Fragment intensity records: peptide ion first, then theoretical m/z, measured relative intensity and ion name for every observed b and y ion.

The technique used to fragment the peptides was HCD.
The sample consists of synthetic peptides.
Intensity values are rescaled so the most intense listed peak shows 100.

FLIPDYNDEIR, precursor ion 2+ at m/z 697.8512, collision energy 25
175.119	1 y1;
261.160	72 b2;
288.203	1 y2;
374.244	10 b3;
417.246	1 y3;
471.297	1 b4;
511.233	56 y8++;
532.273	1 y4;
567.775	21 y9++;
646.315	2 y5;
749.387	1 b6;
809.379	6 y6;
924.406	3 y7;
1021.458	100 y8;
1134.543	6 y9;
1247.627	1 y10

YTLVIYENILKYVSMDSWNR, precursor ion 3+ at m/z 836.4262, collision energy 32
175.119	16 y1;
265.118	49 b2;
378.202	37 b3;
477.271	31 b4;
562.273	77 y4;
677.300	24 y5;
895.373	96 y7;
959.462	62 y15++;
994.441	32 y8;
1016.004	100 y16++;
1017.019	61 b17++;
1065.538	25 y17++;
1157.504	61 y9;
1285.599	39 y10;
1398.683	40 y11

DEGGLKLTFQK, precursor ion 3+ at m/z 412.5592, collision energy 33
147.113	100 y1;
211.624	2 y3++;
245.077	46 b2;
262.147	1 y4++;
275.171	24 y2;
302.098	4 b3;
359.120	7 b4;
382.737	23 y6++;
422.240	47 y3;
439.279	6 y7++;
467.790	11 y8++;
472.204	2 b5;
496.300	71 y9++;
523.287	64 y4;
560.822	4 y10++;
636.372	60 y5;
713.383	2 b7;
764.466	30 y6

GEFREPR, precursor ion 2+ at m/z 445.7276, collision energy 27
175.119	8 y1;
187.071	9 b2;
272.172	63 y2;
279.161	1 y4++;
334.140	1 b3;
352.696	100 y5++;
401.214	7 y3;
417.217	1 y6++;
490.241	6 b4;
619.283	45 b5;
704.384	1 y5;
716.336	4 b6